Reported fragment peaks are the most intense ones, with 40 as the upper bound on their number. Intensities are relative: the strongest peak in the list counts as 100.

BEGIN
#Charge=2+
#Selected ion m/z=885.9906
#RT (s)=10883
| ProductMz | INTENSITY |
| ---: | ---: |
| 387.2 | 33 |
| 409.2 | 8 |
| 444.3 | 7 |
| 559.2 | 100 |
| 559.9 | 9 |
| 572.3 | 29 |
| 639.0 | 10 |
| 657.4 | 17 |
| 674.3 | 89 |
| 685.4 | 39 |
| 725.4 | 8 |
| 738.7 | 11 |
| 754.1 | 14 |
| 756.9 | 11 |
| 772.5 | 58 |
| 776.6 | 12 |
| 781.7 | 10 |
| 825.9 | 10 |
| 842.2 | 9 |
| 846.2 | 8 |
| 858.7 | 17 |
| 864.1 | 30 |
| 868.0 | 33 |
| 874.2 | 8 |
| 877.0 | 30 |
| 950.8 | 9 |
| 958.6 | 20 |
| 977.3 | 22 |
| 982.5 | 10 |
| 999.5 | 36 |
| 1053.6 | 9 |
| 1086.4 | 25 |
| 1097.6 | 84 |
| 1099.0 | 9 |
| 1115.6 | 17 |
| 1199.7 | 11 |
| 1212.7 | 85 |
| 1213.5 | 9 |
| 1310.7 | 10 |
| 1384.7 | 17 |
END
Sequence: [TMT6plex]-TLQISPLDN[Deamidated]GDLVR
Match confidence: 99%
Next best: none close
Monoisotopic mass: 1769.9726 Da | Mass error: -3.4 ppm | Backbone bonds with an ion: 7 of 13 | Neutral mass: 1769.967 Da
Fragment assignments:
- 387.2: y3
- 444.3: b2
- 559.2: y5
- 572.3: b3
- 657.4: a4
- 674.3: y6
- 685.4: b4
- 772.5: b5
- 877.0: precursor-H2O 2+
- 982.5: b7 or y9-NH3
- 999.5: y9
- 1086.4: y10
- 1097.6: b8
- 1199.7: y11
- 1212.7: b9
- 1310.7: y12-NH3
- 1384.7: b11

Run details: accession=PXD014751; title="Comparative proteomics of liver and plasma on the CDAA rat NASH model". Biological source: Rattus norvegicus. The sample: strain: Han Wistar (RjHan:WI); time: 12 weeks on diet; diet: CDAA and CSAA animals mixed in one TMT plex. Enzymatic digestion was performed using trypsin. Which instrument and fragmentation? Orbitrap Fusion Lumos and CID. Expect fragment mass errors of up to 0.5 m/z.